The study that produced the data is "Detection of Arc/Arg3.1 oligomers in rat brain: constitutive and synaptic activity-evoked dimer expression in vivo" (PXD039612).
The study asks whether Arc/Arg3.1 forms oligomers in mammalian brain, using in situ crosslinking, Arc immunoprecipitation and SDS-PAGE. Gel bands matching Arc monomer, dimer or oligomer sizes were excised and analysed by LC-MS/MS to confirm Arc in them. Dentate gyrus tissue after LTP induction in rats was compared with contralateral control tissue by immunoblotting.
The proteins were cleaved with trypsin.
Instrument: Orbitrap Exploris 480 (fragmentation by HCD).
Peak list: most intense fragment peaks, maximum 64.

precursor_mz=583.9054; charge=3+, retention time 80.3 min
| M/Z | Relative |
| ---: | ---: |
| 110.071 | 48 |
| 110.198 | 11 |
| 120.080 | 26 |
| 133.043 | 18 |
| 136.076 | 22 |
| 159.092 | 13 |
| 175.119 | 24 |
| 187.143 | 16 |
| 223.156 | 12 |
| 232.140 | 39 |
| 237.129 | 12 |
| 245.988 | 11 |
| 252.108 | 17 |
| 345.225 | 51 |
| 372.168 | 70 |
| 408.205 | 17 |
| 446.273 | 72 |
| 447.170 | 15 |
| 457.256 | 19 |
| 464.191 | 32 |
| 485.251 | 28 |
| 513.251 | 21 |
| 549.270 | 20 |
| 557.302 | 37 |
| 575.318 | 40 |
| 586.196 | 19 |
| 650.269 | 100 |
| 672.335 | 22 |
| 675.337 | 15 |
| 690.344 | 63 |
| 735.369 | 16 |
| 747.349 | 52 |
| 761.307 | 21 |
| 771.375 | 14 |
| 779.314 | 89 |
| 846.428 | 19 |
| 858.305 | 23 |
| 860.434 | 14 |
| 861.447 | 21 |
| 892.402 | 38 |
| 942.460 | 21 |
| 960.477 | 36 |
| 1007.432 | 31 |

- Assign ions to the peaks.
  y1 175.119 | y3 464.191 | y4 650.269 | y5 779.314 | y6 892.402 | y7 1007.432 | b7 858.305 | y3-NH3 447.170 | y5-H2O 761.307 | internal-C(+57.02)YFD 586.196 | imm(F) 120.080 | imm(C(cam)) 133.043 | imm(Y) 136.076 | imm(W) 159.092

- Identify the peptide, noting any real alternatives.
  NASC(+57.02)YFDIEWC(+57.02)ER
Confidence: confident
Lower-ranked matches: none
Likely co-fragmented peptide: YAHLFDLC(+57.02)LVHNGVDETLGR, 4+, precursor 583.04. Ions: y2 232.140 | y3 345.225 | b3 372.168 | y4 446.273 | b4 485.251 | y5 575.318 | y6 690.344 | b6 747.349 | y8 846.428 | b7 860.434 | y9 960.477